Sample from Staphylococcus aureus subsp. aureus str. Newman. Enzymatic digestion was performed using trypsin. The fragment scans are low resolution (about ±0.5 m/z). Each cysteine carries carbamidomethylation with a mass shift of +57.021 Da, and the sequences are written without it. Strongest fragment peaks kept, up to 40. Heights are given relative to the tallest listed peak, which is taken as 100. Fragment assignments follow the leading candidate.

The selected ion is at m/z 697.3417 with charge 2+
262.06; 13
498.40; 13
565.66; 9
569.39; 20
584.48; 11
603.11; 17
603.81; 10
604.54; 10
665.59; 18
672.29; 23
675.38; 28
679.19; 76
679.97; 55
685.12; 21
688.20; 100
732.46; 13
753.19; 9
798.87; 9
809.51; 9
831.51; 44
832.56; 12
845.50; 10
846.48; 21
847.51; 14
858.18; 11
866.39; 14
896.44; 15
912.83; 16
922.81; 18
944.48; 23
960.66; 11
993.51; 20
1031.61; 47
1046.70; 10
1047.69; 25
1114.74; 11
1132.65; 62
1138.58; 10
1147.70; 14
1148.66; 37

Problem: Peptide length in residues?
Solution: 12 residues.

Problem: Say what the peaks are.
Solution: 262.06 [b2], 498.40 [y4], 569.39 [y5], 688.20 [precursor-H2O^2+], 831.51 [y7], 832.56 [y7 M+1], 896.44 [b8], 944.48 [y8], 1031.61 [y9], 1132.65 [y10], 1138.58 [b10]

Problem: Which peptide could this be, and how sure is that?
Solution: {"NM[Oxidation]TSLDFAEITK[Label:13C(6)15N(2)]": "high, 99%"}

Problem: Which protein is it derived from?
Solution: Large ribosomal subunit protein uL2 (rplB, A6QJ89), residues 15 to 26.

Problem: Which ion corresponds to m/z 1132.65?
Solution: The peak at m/z 1132.65 is y10: the last 10 residues (TSLDFAEITK), charge 1+.

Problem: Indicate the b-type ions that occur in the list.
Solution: b2, b8 and b10.